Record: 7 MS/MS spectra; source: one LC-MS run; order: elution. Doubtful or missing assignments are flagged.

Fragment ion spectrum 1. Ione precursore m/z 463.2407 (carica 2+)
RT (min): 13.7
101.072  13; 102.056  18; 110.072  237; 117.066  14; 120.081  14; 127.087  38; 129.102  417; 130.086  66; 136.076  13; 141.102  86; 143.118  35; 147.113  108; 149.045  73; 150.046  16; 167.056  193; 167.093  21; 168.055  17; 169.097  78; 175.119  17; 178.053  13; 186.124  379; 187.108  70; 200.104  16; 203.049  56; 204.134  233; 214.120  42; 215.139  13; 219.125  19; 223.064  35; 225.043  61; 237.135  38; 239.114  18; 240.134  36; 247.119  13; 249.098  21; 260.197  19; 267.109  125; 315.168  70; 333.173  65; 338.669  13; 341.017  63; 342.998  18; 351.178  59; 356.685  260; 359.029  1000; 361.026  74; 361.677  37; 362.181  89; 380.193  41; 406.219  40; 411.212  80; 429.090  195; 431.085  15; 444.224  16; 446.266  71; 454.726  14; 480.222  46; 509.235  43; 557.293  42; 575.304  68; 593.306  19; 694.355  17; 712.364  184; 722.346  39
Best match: no confident match
Measured neutral mass: 924.467 Da

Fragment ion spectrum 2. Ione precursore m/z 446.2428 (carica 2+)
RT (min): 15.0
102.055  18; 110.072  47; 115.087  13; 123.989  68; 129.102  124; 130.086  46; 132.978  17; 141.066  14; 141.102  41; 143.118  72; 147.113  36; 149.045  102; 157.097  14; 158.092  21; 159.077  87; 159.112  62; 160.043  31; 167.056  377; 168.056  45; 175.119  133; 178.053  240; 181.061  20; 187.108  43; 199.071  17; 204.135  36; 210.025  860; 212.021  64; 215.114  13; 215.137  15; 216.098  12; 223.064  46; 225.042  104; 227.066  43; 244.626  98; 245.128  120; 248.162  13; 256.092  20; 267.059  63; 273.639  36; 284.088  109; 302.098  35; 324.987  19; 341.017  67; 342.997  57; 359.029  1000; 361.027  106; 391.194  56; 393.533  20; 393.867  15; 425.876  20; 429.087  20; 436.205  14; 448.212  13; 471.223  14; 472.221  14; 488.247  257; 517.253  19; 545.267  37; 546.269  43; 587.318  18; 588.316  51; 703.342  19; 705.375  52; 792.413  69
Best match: VSGTLE[+57.0215]TK
Estimated confidence: 35%
Not ruled out: none in contention
Measured neutral mass: 890.471 Da
Peaks accounted for: 147.113 (y1 +K) | 248.162 (y2 +T) | 705.375 (y6) | 792.413 (y7 +S) | 187.108 (b2 +VS) | 129.102 (y1-H2O) | 130.086 (y1-NH3) | 159.112 (a2)

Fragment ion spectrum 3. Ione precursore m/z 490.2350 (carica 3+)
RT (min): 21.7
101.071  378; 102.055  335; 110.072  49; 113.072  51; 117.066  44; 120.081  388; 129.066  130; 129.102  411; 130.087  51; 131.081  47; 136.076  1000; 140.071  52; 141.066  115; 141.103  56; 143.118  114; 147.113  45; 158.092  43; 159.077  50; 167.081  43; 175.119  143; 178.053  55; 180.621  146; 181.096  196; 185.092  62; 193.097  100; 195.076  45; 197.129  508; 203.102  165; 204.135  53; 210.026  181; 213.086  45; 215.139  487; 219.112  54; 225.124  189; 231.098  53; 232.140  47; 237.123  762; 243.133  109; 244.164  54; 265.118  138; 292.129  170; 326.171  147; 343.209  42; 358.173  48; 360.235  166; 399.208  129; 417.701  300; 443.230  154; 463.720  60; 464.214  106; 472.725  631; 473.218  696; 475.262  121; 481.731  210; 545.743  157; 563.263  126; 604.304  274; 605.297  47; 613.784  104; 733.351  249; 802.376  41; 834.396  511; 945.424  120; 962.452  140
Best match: no confident match
Measured neutral mass: 1467.683 Da

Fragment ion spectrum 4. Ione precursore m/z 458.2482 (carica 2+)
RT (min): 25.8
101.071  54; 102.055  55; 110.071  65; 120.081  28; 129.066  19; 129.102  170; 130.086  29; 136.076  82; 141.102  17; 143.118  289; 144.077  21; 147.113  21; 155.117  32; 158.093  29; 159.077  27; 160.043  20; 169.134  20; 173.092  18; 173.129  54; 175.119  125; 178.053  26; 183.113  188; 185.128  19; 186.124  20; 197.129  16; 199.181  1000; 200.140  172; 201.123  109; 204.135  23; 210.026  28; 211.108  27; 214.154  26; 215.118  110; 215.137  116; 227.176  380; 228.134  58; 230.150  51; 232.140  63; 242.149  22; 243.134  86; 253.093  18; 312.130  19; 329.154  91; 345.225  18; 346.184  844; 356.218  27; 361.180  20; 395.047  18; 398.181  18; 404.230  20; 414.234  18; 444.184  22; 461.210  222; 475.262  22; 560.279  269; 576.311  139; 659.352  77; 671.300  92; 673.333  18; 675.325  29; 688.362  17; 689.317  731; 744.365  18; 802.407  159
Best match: not identified
Measured neutral mass: 914.482 Da

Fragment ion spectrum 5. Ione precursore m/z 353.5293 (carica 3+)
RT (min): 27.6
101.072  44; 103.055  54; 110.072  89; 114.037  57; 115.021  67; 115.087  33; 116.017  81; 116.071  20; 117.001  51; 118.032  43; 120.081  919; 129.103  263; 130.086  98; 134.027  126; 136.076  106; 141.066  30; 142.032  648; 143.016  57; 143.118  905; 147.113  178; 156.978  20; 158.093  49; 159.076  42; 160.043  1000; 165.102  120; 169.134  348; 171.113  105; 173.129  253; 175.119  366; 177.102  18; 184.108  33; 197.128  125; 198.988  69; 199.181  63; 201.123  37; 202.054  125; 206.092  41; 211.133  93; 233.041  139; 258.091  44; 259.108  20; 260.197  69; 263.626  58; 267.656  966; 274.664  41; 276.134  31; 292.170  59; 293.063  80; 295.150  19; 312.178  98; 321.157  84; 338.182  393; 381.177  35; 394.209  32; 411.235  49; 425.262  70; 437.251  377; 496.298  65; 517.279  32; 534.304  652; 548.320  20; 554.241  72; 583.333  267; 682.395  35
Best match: FQTVSALHR
Estimated confidence: 95%
Not ruled out: none in contention
Modifications: none
Bond coverage: 7 of 8
Measured neutral mass: 1057.566 Da
Peaks accounted for: 175.119 (y1 +R) | 312.178 (y2 +H) | 425.262 (y3 +L) | 496.298 (y4 +A) | 583.333 (y5 +S) | 292.170 (y5 2+) | 682.395 (y6 +V) | 276.134 (b2 +FQ) | 158.093 (y1-NH3) | 295.150 (y2-NH3) | 259.108 (b2-NH3) | 101.072 (immonium Q) | 110.072 (immonium H) | 120.081 (immonium F)

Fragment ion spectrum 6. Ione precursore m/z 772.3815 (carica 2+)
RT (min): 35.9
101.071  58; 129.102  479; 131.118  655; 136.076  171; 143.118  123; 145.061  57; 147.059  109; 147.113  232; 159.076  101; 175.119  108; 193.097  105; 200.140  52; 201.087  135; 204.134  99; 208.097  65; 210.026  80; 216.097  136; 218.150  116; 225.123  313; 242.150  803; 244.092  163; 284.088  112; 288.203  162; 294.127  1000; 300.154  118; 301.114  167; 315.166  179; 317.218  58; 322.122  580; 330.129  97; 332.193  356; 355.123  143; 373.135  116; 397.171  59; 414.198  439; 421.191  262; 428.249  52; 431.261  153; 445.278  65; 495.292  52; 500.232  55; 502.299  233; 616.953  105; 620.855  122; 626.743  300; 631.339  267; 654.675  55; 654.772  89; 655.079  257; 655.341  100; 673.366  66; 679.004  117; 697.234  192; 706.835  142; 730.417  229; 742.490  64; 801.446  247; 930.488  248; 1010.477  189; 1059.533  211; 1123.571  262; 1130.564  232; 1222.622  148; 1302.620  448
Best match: LQD[+57.0215]AEEAVEAVNAK
Estimated confidence: 90%
Not ruled out: none in contention
Modifications: carbamidomethylation on D3
Bond coverage: 12 of 13
Measured neutral mass: 1542.748 Da
Peaks accounted for: 147.113 (y1 +K) | 218.150 (y2 +A) | 332.193 (y3 +N) | 431.261 (y4 +V) | 502.299 (y5 +A) | 631.339 (y6 +E) | 730.417 (y7 +V) | 801.446 (y8 +A) | 930.488 (y9 +E) | 1059.533 (y10 +E) | 1130.564 (y11 +A) | 1302.620 (y12 +D[+57.0215]) | 242.150 (b2 +LQ) | 414.198 (b3 +D[+57.0215]) | 129.102 (y1-H2O) | 200.140 (y2-H2O) | 315.166 (y3-NH3) | 706.835 (y13-H2O 2+) | 225.123 (b2-NH3) | 397.171 (b3-NH3) | 300.154 (internal EAV) | 330.129 (internal AEE) | 355.123 (internal D[+57.0215]AE-H2O) | 373.135 (internal D[+57.0215]AE) | 101.071 (immonium Q)

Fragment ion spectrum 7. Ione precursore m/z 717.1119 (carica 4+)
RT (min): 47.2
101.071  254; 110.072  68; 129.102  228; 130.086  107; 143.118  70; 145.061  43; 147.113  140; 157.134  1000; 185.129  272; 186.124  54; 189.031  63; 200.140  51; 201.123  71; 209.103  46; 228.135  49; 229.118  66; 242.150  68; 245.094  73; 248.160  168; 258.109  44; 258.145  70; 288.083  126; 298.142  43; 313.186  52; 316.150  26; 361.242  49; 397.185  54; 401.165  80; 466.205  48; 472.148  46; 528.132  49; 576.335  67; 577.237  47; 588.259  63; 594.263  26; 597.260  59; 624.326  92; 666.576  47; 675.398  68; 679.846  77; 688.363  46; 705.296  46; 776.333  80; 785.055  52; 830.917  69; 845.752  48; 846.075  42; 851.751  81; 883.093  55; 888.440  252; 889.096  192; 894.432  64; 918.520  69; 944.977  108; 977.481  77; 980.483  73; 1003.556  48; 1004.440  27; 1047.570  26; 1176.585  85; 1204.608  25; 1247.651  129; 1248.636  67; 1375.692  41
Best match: ALQEAHQQALDD[+57.0215]LQAEEDKVNTLTK
Estimated confidence: 65%
Not ruled out: ALQEAHQQALD[+57.0215]DLQAEEDKVNTLTK (10%)
Measured neutral mass: 2864.418 Da
Peaks accounted for (first sequence): 147.113 (y1 +K) | 248.160 (y2 +T) | 361.242 (y3 +L) | 576.335 (y5 +NT) | 675.398 (y6 +V) | 918.520 (y8 +DK) | 1047.570 (y9 +E) | 1247.651 (y11 +AE) | 624.326 (y11 2+) | 1375.692 (y12 +Q) | 688.363 (y12 2+) | 830.917 (y14 2+ +D[+57.0215]L) | 888.440 (y15 2+ +D) | 944.977 (y16 2+ +L) | 980.483 (y17 2+ +A) | 785.055 (y20 3+ +HQQ) | 851.751 (y22 3+ +EA) | 894.432 (y23 3+ +Q) | 185.129 (b2 +AL) | 313.186 (b3 +Q) | 977.481 (b9) | 129.102 (y1-H2O) | 130.086 (y1-NH3) | 679.846 (y12-NH3 2+) | 157.134 (a2) | 201.123 (internal LD-CO) | 209.103 (internal AH) | 229.118 (internal LD) | 242.150 (internal LQ) | 258.109 (internal QE) | 288.083 (internal DD[+57.0215]) | 401.165 (internal LDD[+57.0215]) | 466.205 (internal QEAH) | 101.071 (immonium Q) | 110.072 (immonium H)

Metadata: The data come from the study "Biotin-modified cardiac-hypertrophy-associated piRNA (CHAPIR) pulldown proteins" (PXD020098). Species: Mus musculus. The study asks how a cardiac-hypertrophy-associated piRNA (CHAPIR) regulates cardiomyocyte hypertrophy by identifying its protein partners. Cardiomyocytes were transfected with 3'-biotinylated CHAPIR or a negative control RNA, and streptavidin pull-downs were resolved by SDS-PAGE and the whole lanes analysed by LC-MS/MS. Only the CHAPIR pull-down run is deposited here. Sample details: material: cardiomyocytes; treatment: biotinylated CHAPIR piRNA pull-down; time: 48 h after transfection; extract: streptavidin bead pull-down, whole gel lane. Peptides were produced with trypsin as the protease. Instrument of acquisition: Q Exactive.